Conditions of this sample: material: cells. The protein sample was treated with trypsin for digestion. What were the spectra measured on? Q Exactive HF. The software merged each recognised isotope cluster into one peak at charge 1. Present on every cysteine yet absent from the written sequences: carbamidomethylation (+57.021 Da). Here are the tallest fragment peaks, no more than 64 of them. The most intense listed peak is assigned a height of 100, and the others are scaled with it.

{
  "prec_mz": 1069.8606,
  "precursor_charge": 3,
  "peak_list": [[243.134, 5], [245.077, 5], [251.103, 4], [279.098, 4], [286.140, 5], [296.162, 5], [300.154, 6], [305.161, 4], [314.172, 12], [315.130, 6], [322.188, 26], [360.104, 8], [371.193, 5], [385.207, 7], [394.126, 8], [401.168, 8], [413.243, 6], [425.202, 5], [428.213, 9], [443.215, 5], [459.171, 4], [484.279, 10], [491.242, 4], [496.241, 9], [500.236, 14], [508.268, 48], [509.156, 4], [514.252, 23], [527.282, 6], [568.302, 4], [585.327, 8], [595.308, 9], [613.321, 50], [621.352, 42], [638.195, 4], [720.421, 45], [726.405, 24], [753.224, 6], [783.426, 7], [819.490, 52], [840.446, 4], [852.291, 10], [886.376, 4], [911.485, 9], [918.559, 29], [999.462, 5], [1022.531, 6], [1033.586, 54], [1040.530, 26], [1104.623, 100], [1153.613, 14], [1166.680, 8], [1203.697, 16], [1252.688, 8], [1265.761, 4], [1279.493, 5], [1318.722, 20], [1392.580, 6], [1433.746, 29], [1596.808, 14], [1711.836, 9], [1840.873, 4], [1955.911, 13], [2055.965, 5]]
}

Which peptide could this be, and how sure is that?
EAIEAVIGQEIVDEDYDDVADVVVLWFR
Certainty: 0.99
Runners-up: none

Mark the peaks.
243.13 internal-IE, 245.08 internal-DE, 251.10 internal-DY-CO, 279.10 internal-DY, 286.14 internal-DVA, 296.16 b3-H2O, 300.15 internal-EAV, 305.16 y2-NH3, 314.17 b3, 315.13 internal-GQE, 322.19 y2, 360.10 internal-DED, 371.19 internal-QEI, 385.21 internal-AIEA, 394.13 internal-DYD, 401.17 internal-DDVA, 413.24 internal-IEAV, 425.20 b4-H2O, 428.21 internal-IGQE, 443.22 b4, 459.17 internal-VDED, 491.24 y3-NH3, 496.24 b5-H2O, 508.27 y3, 509.16 internal-DYDD, 514.25 b5, 585.33 a6, 595.31 b6-H2O, 613.32 b6, 621.35 y4, 720.42 y5, 726.41 b7, 783.43 b8, 819.49 y6, 911.49 b9, 918.56 y7, 1033.59 y8, 1040.53 b10, 1104.62 y9, 1153.61 b11, 1203.70 y10, 1252.69 b12, 1318.72 y11, 1433.75 y12, 1596.81 y13, 1711.84 y14, 1840.87 y15, 1955.91 y16

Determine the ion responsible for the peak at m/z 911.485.
For m/z 911.485, the assignment is b9: the first 9 residues (EAIEAVIGQ), charge 1+.